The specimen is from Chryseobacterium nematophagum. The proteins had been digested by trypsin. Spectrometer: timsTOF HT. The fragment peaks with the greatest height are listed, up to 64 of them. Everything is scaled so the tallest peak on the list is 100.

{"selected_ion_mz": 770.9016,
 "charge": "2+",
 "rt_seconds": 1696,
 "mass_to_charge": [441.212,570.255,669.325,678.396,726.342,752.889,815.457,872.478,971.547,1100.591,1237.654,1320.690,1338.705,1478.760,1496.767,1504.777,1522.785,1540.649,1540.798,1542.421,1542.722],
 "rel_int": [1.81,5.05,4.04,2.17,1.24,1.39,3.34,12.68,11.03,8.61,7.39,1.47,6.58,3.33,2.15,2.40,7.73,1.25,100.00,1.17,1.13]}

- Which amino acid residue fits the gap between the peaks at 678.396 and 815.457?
  A residue mass of 137.059, that of histidine (H), matches the observed gap of 137.061.

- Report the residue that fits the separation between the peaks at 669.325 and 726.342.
  The gap amounts to 57.017; the matching residue is glycine (G) at residue mass 57.021.

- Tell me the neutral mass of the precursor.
  1539.789 Da, from (m/z − 1.00728) × 2.

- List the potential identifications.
  TTTHEVGHYLNLR (very strong)

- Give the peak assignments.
  y5	678.396
y6	815.457
y7	872.478
y8	971.547
y9	1100.591
y10	1237.654
y11	1338.705
b4	441.212
b5	570.255
b6	669.325
b7	726.342
y11-H2O	1320.690
p	1540.798

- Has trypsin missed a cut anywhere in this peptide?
  The peptide contains none.

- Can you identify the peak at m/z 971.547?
  m/z 971.547 = y8; the last 8 residues (VGHYLNLR), charge 1+.

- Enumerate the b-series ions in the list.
  b4, b5, b6 and b7.

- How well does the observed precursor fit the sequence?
  Calc. m/z 770.8970, error +6.0 ppm.